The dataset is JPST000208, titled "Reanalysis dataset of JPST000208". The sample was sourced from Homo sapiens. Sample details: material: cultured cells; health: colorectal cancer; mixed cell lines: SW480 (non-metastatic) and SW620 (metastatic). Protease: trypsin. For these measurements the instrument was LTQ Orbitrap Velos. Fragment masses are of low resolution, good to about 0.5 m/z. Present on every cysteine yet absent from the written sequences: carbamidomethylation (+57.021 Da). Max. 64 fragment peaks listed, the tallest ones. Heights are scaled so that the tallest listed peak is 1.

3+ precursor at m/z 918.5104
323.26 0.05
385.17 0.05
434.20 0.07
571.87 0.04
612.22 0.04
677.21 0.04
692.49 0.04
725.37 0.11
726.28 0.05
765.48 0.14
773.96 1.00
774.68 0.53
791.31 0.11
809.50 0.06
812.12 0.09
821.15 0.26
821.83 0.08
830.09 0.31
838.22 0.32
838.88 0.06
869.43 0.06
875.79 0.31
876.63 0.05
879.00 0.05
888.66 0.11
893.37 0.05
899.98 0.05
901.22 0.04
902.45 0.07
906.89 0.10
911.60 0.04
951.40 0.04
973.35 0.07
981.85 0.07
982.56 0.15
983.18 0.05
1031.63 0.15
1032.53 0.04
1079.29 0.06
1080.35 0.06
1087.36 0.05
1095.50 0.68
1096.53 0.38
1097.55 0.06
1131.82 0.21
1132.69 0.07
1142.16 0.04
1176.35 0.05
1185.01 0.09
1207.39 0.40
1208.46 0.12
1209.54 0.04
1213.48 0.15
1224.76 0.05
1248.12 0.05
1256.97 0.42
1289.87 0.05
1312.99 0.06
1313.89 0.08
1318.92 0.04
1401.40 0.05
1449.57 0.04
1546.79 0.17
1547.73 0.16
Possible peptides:
* KLSYAEVCQKPPKEPSSVLVQPLR	99%
Monoisotopic mass: 2752.4946 Da; Explained intensity: 69%; From protein: La-related protein 4 (LARP4, Q71RC2); Location: 616-639
Assignments: 385.17 [y3], 612.22 [y5], 725.37 [y6], 726.28 [y6 13C], 765.48 [b13 2+], 773.96 [y14 2+], 791.31 [b7], 821.15 [b14-H2O 2+ or b14-NH3 2+], 830.09 [b14 2+], 838.22 [y15 2+ or y22 3+], 875.79 [y23 3+], 902.45 [y16 2+], 911.60 [y8], 951.40 [b8], 981.85 [y17 2+], 1031.63 [y18 2+], 1079.29 [b9], 1095.50 [y10], 1096.53 [y10 13C], 1131.82 [y20 2+], 1185.01 [b21 2+], 1207.39 [b10], 1208.46 [b10 13C], 1213.48 [y21 2+], 1256.97 [y22 2+], 1546.79 [y14], 1547.73 [y14 13C]